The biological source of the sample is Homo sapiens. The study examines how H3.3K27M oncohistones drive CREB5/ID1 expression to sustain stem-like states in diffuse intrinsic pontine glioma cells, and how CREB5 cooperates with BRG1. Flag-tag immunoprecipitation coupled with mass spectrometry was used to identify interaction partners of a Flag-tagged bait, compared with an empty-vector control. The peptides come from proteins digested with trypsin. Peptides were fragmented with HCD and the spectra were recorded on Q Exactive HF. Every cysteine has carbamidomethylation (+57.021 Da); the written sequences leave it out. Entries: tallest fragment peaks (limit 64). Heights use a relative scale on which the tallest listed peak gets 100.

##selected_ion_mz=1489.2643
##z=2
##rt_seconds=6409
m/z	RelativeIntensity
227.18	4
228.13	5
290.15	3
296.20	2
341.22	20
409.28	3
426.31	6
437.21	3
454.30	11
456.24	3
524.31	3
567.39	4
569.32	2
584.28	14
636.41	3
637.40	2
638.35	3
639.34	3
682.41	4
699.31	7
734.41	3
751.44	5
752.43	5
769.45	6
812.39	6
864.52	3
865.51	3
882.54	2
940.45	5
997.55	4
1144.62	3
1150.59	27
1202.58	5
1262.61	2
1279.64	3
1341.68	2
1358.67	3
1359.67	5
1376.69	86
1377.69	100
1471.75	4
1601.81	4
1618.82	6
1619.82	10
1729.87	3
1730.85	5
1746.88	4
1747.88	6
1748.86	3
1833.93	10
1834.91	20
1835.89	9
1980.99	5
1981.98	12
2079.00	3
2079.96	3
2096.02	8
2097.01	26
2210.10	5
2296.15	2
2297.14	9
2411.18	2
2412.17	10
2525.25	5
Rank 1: ILNILDSIDFSQEIPEPLQLDFFDR - 99%
Modified residues: none
Theoretical neutral mass: 2976.5121 Da
Precursor mass error: +0.7 ppm
Share of listed intensity explained: 78%
Order not fixed by the main ion series: E13-I14, P17-L18, D24-R25
Peaks accounted for: 227.18: b2, 228.13: LN internal, 290.15: y2, 341.22: b3, 426.31: a4, 437.21: y3, 454.30: b4, 456.24: NILD internal, 567.39: b5, 584.28: y4, 682.41: b6, 699.31: y5, 751.44: b7-H2O, 752.43: b7-NH3, 769.45: b7, 812.39: y6, 864.52: b8-H2O, 865.51: b8-NH3, 882.54: b8, 940.45: y7, 997.55: b9, 1144.62: b10, 1150.59: y9, 1262.61: y21++, 1279.64: y10, 1341.68: b12-H2O, 1358.67: y11-H2O, 1359.67: y11-NH3, 1376.69: y11, 1377.69: y11 13C, 1471.75: b13-NH3, 1601.81: b14, 1618.82: y13, 1619.82: y13 13C, 1729.87: y14-NH3, 1746.88: y14, 1747.88: y14 13C, 1833.93: y15, 1980.99: y16, 1981.98: y16 13C, 2079.00: y17-NH3, 2096.02: y17, 2296.15: y19, 2411.18: y20